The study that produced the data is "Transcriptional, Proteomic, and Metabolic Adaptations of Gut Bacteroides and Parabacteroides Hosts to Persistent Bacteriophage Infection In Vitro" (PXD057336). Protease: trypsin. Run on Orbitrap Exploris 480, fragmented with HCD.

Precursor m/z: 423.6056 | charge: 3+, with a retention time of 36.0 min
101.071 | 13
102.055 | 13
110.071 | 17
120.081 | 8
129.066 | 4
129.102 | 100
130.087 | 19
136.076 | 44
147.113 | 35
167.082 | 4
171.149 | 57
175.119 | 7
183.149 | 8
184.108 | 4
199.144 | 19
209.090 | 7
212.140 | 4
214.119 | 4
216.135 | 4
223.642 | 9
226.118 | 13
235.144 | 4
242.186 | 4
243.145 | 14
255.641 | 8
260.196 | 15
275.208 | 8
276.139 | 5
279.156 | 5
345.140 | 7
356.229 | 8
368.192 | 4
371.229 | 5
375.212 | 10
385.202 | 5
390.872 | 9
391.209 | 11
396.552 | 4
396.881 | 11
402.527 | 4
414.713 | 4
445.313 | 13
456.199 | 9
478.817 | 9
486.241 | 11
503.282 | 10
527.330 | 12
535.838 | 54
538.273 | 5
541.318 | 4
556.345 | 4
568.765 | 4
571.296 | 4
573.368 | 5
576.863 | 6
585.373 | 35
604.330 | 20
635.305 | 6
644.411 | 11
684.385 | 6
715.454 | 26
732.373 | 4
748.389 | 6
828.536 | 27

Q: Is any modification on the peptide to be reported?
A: No, none to report.

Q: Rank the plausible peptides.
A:
1. VVNKLAAQGIKK, probability 0.99

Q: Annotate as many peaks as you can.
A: imm(Q) (101.071), y1-H2O+ (129.102), y1-NH3+ (130.087), y1+ (147.113), a2+ (171.149), b2+ (199.144), b4-H2O++ (212.140), internal-VN (214.119), internal-KL (242.186), internal-NK (243.145), y2+ (275.208), internal-NKL (356.229), y4+ (445.313), y9++ (478.817), y10-NH3++ (527.330), y10++ (535.838), y5-NH3+ (556.345), y5+ (573.368), y11-NH3++ (576.863), y11++ (585.373), y6+ (644.411), y7+ (715.454), y8+ (828.536)

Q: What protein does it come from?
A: Valine--tRNA ligase (valS, Q89ZM4, Bacteroides thetaiotaomicron), residues 91 to 102 (other genes whose proteins hold it: 1).

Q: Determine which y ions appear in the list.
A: y1, y2, y4, y5, y6, y7, y8, y9, y10 and y11.

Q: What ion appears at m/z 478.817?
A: The ion y9++ gives the peak at m/z 478.817; it corresponds to the last 9 residues (KLAAQGIKK), charge 2+.